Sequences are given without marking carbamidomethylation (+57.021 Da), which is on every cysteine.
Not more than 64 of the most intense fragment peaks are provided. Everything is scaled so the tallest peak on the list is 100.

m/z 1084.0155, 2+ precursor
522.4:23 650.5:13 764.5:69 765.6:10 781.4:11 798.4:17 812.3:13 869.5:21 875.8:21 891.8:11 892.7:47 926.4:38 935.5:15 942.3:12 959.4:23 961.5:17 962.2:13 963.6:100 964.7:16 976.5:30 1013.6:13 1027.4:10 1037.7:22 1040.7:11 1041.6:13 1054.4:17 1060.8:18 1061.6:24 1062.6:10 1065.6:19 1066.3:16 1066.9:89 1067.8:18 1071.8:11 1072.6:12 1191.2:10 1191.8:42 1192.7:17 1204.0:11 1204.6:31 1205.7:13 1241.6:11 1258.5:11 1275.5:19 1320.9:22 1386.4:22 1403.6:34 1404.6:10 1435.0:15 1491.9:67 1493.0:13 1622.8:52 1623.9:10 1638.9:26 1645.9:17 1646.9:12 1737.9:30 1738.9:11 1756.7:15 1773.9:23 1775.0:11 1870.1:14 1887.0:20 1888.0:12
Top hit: NMALDMGNEIDAQNQQIQK(+6.02) (confidence 99%)
Protein's organism: Mus musculus
Peak assignments: y4 522.4, y5 650.5, y6 764.5, y6 iso1 765.6, y14 2+ 812.3, y15 2+ 869.5, y7 892.7, y16 2+ 926.4, b9-NH3 959.4, y17 2+ 961.5, y8 963.6, y8 iso1 964.7, b9 976.5, y18 2+ 1027.4, y9-NH3 or a10 1061.6, b10-NH3 1072.6, y10 1191.8, y10 iso1 1192.7, b11 1204.6, b11 iso1 1205.7, b12-NH3 1258.5, b12 1275.5, y11 1320.9, b13 1403.6, b13 iso1 1404.6, y12 1435.0, y13 1491.9, y13 iso1 1493.0, y14 1622.8, y14 iso1 1623.9, b15 1645.9, b15 iso1 1646.9, y15 1737.9, y15 iso1 1738.9, b16-NH3 1756.7, b16 1773.9, b16 iso1 1775.0, b17 1887.0, b17 iso1 1888.0

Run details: Organism of origin: Mus musculus. Experimental condition: strain: TtT/GF; material: cultured cells; silac mix: vehicle (light) and TGFβ (heavy); fraction: fraction 2. The protease used was trypsin. Instrument of acquisition: LTQ Orbitrap. Expect fragment mass errors of up to 0.5 m/z.